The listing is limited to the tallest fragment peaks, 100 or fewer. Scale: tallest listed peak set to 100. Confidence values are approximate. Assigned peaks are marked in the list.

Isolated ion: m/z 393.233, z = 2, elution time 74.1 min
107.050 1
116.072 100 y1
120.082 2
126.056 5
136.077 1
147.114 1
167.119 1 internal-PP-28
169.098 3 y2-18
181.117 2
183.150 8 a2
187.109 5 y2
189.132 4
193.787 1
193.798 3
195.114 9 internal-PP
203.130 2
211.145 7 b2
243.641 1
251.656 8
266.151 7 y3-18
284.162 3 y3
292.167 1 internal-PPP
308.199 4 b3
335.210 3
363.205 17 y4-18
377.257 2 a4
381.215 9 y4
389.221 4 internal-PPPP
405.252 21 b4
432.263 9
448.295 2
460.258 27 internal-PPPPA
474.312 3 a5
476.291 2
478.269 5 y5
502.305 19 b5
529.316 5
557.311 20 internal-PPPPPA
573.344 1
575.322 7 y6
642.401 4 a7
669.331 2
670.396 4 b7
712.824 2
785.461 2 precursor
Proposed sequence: LPPPPPAP
P(correct): 0.50
Could also be: IPPPPPAP, 0.50
Measured neutral mass: 784.451 Da

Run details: The sample was prepared from Homo sapiens. The sample: material: saliva; clinical group: healthy; fraction: 8. MS/MS fragmentation: HCD.